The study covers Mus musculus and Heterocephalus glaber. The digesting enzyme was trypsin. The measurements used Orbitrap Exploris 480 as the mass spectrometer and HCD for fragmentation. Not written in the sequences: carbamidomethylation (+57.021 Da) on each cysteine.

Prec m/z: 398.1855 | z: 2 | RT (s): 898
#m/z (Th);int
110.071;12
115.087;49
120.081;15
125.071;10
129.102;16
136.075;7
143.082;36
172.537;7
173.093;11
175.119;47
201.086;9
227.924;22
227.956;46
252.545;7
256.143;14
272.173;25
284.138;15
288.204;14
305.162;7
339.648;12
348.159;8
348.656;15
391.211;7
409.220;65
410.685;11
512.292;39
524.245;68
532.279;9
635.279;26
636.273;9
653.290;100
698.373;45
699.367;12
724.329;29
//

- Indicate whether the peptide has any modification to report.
  None.

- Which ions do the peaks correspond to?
  175.12 (y1), 409.22 (y3), 524.25 (y4), 653.29 (y5), 724.33 (y6), 143.08 (b2), 305.16 (y2-NH3), 391.21 (y3-H2O), 635.28 (y5-H2O), 125.07 (b2-H2O), 115.09 (a2), 173.09 (int(AE-CO)), 201.09 (int(AE)), 120.08 (imm F)

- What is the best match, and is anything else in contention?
  AAEDSFR (firm, 99%)

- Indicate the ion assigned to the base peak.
  Ion y5 is the peak at m/z 653.290: the last 5 residues (EDSFR), charge 1+.

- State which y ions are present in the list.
  y1, y3, y4, y5 and y6.

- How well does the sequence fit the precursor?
  Referenced to the computed m/z of 398.1852, the error is +0.7 ppm.

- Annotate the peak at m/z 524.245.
  Assignment for m/z 524.245: y4, i.e. the last 4 residues (DSFR), charge 1+.